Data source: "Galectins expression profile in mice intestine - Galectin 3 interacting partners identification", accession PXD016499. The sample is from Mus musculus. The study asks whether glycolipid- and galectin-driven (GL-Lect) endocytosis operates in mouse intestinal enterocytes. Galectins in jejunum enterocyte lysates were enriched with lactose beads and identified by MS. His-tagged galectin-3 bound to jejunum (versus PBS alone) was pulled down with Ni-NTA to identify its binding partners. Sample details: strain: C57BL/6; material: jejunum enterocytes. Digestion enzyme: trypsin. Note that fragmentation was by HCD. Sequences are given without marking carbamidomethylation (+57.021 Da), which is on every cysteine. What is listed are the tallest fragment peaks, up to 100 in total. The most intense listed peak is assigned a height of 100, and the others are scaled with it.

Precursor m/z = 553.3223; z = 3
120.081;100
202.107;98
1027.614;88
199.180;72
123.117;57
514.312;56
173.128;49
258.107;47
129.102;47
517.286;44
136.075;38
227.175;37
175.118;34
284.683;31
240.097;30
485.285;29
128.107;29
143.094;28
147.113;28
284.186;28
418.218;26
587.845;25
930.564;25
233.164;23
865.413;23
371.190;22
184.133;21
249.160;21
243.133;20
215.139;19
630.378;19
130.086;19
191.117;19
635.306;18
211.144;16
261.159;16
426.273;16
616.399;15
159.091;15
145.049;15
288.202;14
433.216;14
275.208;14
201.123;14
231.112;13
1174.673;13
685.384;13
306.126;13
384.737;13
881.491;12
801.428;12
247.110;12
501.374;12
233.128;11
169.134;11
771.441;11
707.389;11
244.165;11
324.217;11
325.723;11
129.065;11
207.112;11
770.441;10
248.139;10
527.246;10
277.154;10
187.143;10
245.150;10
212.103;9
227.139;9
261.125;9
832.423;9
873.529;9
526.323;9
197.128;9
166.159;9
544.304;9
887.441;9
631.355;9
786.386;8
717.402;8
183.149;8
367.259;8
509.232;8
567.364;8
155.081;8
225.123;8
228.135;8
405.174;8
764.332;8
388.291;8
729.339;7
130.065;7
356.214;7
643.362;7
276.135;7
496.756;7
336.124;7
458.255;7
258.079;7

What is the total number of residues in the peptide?
Residues: 15.

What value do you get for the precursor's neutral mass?
1656.945 Da [(m/z − 1.00728) × 3].

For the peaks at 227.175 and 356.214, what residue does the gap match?
The separation is 129.039, consistent with glutamate (E) at residue mass 129.043.

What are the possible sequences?
1) ILEQFPGGSIDLLKK (99%)

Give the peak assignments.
{"120.081": "immonium F", "129.102": "y1-H2O", "130.086": "y1-NH3", "147.113": "y1", "199.180": "a2", "212.103": "internal PGG", "227.175": "b2", "275.208": "y2", "356.214": "b3", "371.190": "internal LEQ", "388.291": "y3", "405.174": "internal EQF", "501.374": "y4", "514.312": "y10^2", "527.246": "internal PGGSID", "587.845": "y11^2", "616.399": "y5", "643.362": "y12-NH3^2", "707.389": "y13-H2O^2", "873.529": "y8", "930.564": "y9", "1027.614": "y10", "1174.673": "y11"}